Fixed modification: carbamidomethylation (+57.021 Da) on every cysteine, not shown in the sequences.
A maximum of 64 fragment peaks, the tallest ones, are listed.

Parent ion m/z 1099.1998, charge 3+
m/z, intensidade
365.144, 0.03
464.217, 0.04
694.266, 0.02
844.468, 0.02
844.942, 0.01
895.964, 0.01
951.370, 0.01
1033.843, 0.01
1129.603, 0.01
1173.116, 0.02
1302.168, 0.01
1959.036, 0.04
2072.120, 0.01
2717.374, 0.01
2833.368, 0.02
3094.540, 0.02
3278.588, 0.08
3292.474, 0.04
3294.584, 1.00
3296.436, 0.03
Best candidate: SNYVDDEQSGELGLTYTRPLAPNWALETR (90%)
Modifications: none | Molecular formula: C144H219N39O50 | Precursor mass error: -0.5 ppm | Explained intensity: 16% | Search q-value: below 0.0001 | Taxon: Caulobacter vibrioides | Observed mass: 3294.578 Da | Residues the ladder does not order: S1-N2, E7-Q8, G10-E11, G13-R29
Identified fragments:
b4+ 464.217
y17+ 1959.036
b3+ 365.144
y27+ 3094.540
y21++ 1173.116
b6+ 694.266
y24+ 2717.374
y20++ 1129.603
y18+ 2072.120
b8+ 951.370

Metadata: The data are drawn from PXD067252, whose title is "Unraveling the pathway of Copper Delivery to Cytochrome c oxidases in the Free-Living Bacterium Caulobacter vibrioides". Biological source: Caulobacter vibrioides NA1000. Sample conditions: strain: NA1000; material: whole cells. Proteins were digested with trypsin. The measurements were made on timsTOF Pro.